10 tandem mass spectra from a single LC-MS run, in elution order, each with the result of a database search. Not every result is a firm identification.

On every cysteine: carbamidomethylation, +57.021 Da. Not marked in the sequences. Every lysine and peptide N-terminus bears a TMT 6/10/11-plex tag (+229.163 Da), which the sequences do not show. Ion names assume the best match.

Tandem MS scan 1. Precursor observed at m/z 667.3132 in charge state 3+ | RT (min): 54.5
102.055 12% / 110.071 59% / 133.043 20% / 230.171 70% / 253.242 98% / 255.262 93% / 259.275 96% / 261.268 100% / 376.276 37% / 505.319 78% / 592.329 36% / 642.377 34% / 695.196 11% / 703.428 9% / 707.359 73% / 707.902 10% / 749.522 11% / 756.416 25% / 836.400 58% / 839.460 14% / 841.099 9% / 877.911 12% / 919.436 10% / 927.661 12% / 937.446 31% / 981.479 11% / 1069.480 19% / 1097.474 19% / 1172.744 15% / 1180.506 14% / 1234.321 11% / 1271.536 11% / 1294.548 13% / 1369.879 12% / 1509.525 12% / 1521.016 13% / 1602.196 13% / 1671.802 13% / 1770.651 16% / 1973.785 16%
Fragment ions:
  376.276 y1
  505.319 y2
  642.377 y3
  756.416 y4
  592.329 b3
  707.359 b4
  836.400 b5
  937.446 b6
  1097.474 b7
  839.460 y5-CH4SO
  919.436 b6-H2O
  1180.506 b8-CH4SO
  1069.480 a7
  102.055 immonium E
  110.071 immonium H
  133.043 immonium C(cam)
  230.171 intact tag
Candidate: SQFDETCM(ox)NHEK
Confidence in the match: secure
Molecular formula: C77[13C]8H132N20[15N]2O29S2 | Error: -0.2 ppm | Bonds covered: 9 of 11 | From protein: Rootletin (MGAL_10B030738, A0A8B6DTX0) | Observed mass: 1998.918 Da

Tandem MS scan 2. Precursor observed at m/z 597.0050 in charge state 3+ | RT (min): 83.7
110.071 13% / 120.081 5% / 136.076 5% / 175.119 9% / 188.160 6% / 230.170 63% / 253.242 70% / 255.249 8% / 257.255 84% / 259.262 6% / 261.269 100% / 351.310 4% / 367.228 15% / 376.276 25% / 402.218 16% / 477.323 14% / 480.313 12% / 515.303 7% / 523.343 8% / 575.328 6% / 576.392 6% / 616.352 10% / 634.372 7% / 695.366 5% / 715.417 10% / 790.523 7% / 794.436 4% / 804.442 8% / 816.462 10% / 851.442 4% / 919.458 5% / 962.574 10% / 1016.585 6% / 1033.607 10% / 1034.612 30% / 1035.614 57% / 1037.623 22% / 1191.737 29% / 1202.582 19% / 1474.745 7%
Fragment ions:
  376.276 y1
  634.372 y5
  695.366 b4
  794.436 b5
  616.352 y5-H2O
  110.071 immonium H
  120.081 immonium F
  230.170 intact tag
Candidate: QHEAVITFGGSGK
Confidence in the match: probable
Molecular formula: C74[13C]8H131N19[15N]2O23 | Error: -0.2 ppm | Bonds covered: 4 of 12 | From protein: VWFD domain-containing protein (MGAL_10B092382A, A0A8B6HNF8) | Observed mass: 1787.993 Da

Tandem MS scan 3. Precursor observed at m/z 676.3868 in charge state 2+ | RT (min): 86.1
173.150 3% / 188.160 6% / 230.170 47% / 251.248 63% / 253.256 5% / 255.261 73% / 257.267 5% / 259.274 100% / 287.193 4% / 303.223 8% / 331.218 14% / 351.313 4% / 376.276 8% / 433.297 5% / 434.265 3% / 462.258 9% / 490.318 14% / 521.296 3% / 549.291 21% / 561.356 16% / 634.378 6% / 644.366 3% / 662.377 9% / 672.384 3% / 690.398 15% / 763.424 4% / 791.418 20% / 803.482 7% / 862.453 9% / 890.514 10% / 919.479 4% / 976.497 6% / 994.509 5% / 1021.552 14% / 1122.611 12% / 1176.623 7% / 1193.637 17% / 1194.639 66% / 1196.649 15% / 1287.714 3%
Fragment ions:
  376.276 y1
  433.297 y2
  490.318 y3
  561.356 y4
  690.398 y5
  803.482 y6
  890.514 y7
  1021.552 y8
  331.218 b1
  462.258 b2
  549.291 b3
  662.377 b4
  791.418 b5
  862.453 b6
  919.479 b7
  976.497 b8
  672.384 y5-H2O
  644.366 b4-H2O
  303.223 a1
  434.265 a2
  521.296 a3
  634.378 a4
  763.424 a5
  230.170 intact tag
Candidate: TMSIEAGGK
Confidence in the match: secure
Molecular formula: C52[13C]8H104N12[15N]2O18S | Error: +0.6 ppm | Bonds covered: 8 of 8 | From protein: Acyl-coenzyme A oxidase (MGAL_10B014494, A0A8B6F498) | Observed mass: 1350.759 Da

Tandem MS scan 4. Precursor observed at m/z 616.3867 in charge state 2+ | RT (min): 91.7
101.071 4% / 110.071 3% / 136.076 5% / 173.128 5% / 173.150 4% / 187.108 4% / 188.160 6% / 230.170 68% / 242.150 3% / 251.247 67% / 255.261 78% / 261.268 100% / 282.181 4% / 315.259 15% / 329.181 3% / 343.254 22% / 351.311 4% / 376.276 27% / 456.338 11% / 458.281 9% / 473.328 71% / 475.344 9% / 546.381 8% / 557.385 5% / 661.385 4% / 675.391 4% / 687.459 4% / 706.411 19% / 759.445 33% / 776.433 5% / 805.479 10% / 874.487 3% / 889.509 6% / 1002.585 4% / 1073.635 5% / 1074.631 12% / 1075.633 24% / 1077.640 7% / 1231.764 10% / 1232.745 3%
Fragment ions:
  376.276 y1
  473.328 y2
  675.391 y4
  776.433 y5
  343.254 b1
  456.338 b2
  557.385 b3
  759.445 b5
  315.259 a1
  1231.764 prec
  230.170 intact tag
Candidate: LITSDPK
Confidence in the match: favoured
Could also be: ILTSDPK (outside chance)
Observed mass: 1230.759 Da

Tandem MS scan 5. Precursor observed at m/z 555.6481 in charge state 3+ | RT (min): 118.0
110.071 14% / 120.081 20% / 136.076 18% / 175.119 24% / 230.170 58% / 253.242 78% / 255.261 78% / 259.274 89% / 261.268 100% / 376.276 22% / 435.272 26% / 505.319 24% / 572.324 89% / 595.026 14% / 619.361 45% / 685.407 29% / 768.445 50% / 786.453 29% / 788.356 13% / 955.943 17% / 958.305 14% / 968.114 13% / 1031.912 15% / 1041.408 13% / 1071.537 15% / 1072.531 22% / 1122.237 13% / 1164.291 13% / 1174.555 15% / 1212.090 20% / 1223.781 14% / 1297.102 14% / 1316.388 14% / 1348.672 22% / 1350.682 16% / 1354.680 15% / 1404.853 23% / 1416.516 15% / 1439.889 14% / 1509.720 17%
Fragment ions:
  376.276 y1
  505.319 y2
  619.361 y3
  572.324 b3
  685.407 b4
  786.453 b5
  768.445 b5-H2O
  230.170 intact tag
Candidate: VNELTM(ox)LNEK
Confidence in the match: secure
Molecular formula: C66[13C]8H127N15[15N]2O23S | Error: +0.3 ppm | Bonds covered: 6 of 9 | From protein: Rootletin (MGAL_10B030738, A0A8B6DTX0) | Observed mass: 1663.922 Da

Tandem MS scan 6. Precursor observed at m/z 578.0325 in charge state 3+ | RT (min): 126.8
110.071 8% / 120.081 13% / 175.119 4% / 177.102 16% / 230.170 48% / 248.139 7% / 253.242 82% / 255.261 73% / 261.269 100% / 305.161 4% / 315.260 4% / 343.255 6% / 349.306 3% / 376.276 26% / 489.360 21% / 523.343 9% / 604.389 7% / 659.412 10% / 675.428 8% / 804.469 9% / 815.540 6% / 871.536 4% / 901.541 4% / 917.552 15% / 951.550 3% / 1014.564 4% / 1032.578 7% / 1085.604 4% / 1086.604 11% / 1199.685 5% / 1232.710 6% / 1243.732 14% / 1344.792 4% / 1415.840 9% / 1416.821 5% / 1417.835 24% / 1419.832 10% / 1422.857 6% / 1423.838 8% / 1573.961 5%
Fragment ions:
  376.276 y1
  489.360 y2
  604.389 y3
  675.428 y4
  804.469 y5
  917.552 y6
  1032.578 y7
  343.255 b1
  815.540 b3
  1243.732 b7
  1014.564 y7-H2O
  315.260 a1
  230.170 intact tag
Candidate: IKDLEADLK
Confidence in the match: secure
Molecular formula: C70[13C]12H141N14[15N]3O22 | Error: +0.3 ppm | Bonds covered: 8 of 8 | From protein: FHA domain-containing protein (MGAL_10B009428, A0A8B6FS94) | Observed mass: 1731.076 Da

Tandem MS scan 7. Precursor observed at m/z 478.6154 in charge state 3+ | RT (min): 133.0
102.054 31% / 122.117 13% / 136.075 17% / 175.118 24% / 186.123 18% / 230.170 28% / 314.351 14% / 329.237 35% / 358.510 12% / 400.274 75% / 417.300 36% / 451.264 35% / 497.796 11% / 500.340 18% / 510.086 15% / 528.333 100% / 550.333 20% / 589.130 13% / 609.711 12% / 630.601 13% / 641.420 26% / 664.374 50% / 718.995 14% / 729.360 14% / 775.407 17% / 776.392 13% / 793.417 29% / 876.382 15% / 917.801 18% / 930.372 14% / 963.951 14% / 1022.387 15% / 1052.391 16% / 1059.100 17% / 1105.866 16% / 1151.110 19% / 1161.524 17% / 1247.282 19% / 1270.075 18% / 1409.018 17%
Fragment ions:
  175.118 y1
  451.264 y3
  550.333 y4
  664.374 y5
  793.417 y6
  329.237 b1
  400.274 b2
  528.333 b3
  641.420 b4
  775.407 y6-H2O
  776.392 y6-NH3
  500.340 a3
  102.054 immonium E
  136.075 immonium Y
  230.170 intact tag
Candidate: VAQLENVYLR
Confidence in the match: secure
Molecular formula: C62[13C]4H109N16[15N]O18 | Error: +0.2 ppm | Bonds covered: 8 of 9 | Observed mass: 1432.824 Da

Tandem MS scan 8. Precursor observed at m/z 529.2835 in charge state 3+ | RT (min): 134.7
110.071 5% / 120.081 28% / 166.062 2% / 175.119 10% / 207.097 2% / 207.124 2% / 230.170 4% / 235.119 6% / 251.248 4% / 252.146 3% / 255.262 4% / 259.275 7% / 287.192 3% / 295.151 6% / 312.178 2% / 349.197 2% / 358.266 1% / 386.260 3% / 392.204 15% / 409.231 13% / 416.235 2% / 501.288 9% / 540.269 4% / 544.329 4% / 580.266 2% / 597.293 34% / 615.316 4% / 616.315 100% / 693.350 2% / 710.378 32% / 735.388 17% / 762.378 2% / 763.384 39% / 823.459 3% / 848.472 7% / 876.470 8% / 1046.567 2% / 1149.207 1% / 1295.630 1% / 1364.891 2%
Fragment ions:
  175.119 y1
  312.178 y2
  409.231 y3
  540.269 y4
  597.293 y5
  710.378 y6
  823.459 y7
  287.192 b1
  386.260 b2
  501.288 b3
  616.315 b4
  763.384 b5
  876.470 b6
  1046.567 b8
  295.151 y2-NH3
  392.204 y3-NH3
  580.266 y5-NH3
  693.350 y6-NH3
  358.266 a2
  735.388 a5
  848.472 a6
  207.124 internal PH-CO
  235.119 internal PH
  110.071 immonium H
  120.081 immonium F
  230.170 intact tag
Candidate: GVDDFIIGMPHR
Confidence in the match: secure
Molecular formula: C68[13C]4H113N18[15N]O19S | Error: +0.1 ppm | Bonds covered: 11 of 11 | From protein: 2-oxoglutarate dehydrogenase, mitochondrial (MGAL_10B090584, A0A8B6D0A9) | Observed mass: 1584.829 Da

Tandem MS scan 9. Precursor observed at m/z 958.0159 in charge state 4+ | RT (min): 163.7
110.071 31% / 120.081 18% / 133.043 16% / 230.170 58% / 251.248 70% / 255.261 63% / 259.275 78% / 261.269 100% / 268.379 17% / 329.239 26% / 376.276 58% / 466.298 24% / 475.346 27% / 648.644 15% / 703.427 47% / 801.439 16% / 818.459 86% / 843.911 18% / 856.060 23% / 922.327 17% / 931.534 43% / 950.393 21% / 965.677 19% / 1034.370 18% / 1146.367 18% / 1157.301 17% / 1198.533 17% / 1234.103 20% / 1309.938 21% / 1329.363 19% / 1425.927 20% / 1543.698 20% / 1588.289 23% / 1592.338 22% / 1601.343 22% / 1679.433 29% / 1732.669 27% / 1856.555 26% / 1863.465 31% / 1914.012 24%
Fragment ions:
  376.276 y1
  475.346 y2
  703.427 y4
  818.459 y5
  931.534 y6
  329.239 b1
  466.298 b2
  801.439 y5-NH3
  110.071 immonium H
  120.081 immonium F
  133.043 immonium C(cam)
  230.170 intact tag
Candidate: VHPDTKPATVDSSQIVQCLDFTLDNNVK
Confidence in the match: probable
Molecular formula: C159[13C]12H277N40[15N]3O53S | Error: +0.2 ppm | Bonds covered: 7 of 27 | From protein: Carnitine O-palmitoyltransferase 2 (MGAL_10B052332, A0A8B6EIF1) | Observed mass: 3828.034 Da

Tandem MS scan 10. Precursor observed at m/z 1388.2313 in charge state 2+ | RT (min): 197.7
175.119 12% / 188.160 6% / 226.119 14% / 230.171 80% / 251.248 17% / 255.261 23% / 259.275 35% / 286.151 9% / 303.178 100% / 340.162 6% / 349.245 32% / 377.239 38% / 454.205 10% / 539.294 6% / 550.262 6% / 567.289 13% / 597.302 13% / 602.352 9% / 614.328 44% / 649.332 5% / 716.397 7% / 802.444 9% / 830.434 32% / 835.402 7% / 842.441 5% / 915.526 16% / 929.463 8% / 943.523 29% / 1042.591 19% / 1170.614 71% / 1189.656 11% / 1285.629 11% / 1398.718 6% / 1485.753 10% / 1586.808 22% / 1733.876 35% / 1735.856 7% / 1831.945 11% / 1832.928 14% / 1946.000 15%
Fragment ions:
  175.119 y1
  303.178 y2
  614.328 y5
  842.441 y7
  929.463 y8
  1170.614 y10
  1285.629 y11
  1398.718 y12
  1485.753 y13
  1586.808 y14
  1733.876 y15
  1832.928 y16
  1946.000 y17
  377.239 b1
  602.352 b3
  716.397 b4
  830.434 b5
  943.523 b6
  1042.591 b7
  1189.656 b8
  286.151 y2-NH3
  597.302 y5-NH3
  349.245 a1
  802.444 a5
  915.526 a6
  226.119 internal PQ
  340.162 internal PQN
  454.205 internal PQNN
  567.289 internal PQNNL
  230.171 intact tag
Candidate: FPQNNLVFTSIDIQSVEPVDQR
Confidence in the match: secure
Molecular formula: C121[13C]4H196N31[15N]O39 | Error: +1.4 ppm | Bonds covered: 16 of 21 | Observed mass: 2774.448 Da

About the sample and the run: The sample originates from Mytilus galloprovincialis. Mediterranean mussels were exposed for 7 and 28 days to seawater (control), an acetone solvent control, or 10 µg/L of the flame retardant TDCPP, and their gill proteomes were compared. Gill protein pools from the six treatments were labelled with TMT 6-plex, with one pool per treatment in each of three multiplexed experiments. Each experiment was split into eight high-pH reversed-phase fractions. The sample: run type: fraction series; material: gills; mixed conditions: control, solvent control (acetone) and TDCPP 10 µg/L at 7 and 28 days; extract: high pH reversed-phase peptide fraction; fraction: fraction 5. The protease used was trypsin. Measurements were performed with LTQ Orbitrap Elite as the instrument.